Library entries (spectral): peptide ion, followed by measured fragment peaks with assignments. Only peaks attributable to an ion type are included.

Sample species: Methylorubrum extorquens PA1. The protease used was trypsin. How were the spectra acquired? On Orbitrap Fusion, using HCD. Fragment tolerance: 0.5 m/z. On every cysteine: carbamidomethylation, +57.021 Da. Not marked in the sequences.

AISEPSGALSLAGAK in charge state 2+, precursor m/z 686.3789
129.2 / 187 [y1-H2O]
157.1 / 942 [a2]
185.2 / 435 [b2]
272.1 / 239 [b3]
346.1 / 98 [y4]
383.3 / 289 [b4-H2O]
477.2 / 80 [y11-H2O^2+]
486.3 / 885 [y11^2+]
529.4 / 92 [y6-NH3]
730.6 / 118 [y8]
787.6 / 122 [y9]
874.6 / 398 [y10]
971.7 / 999 [y11]
972.6 / 211 [y11 iso1]
1187.7 / 281 [y13]
1188.7 / 149 [y13 iso1]
Posterior probability: 99%

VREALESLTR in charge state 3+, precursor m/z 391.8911
157.2 / 543 [y1-H2O]
175.2 / 273 [y1]
259.2 / 145 [y2-NH3]
276.2 / 448 [y2]
385.3 / 316 [b3]
389.3 / 172 [y3]
456.2 / 999 [b4]
457.3 / 227 [b4 iso1]
476.3 / 846 [y4]
477.3 / 254 [y4 iso1]
569.4 / 626 [b5]
570.4 / 296 [b5 iso1]
605.4 / 326 [y5]
606.3 / 91 [y5 iso1]
698.4 / 84 [b6]
Posterior probability: 99%

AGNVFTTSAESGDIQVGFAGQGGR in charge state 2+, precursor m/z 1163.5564
243.1 / 196 [b3]
271.2 / 116 [y3-H2O]
289.2 / 284 [y3]
314.2 / 429 [a4]
342.1 / 286 [b4]
472.2 / 280 [b5-NH3]
474.4 / 458 [y5]
545.4 / 555 [y6]
573.3 / 242 [b6-NH3]
691.5 / 161 [b7]
692.4 / 275 [y7]
749.5 / 999 [y8]
848.5 / 545 [y9]
976.6 / 687 [y10]
977.6 / 110 [y10 iso1]
978.6 / 115 [b10]
1089.7 / 299 [y11]
1204.6 / 161 [y12]
1261.7 / 288 [y13]
1348.7 / 337 [y14]
1477.9 / 177 [y15]
1479.0 / 143 [y15 iso1]
1548.9 / 122 [y16]
1635.8 / 151 [y17]
Posterior probability: 99%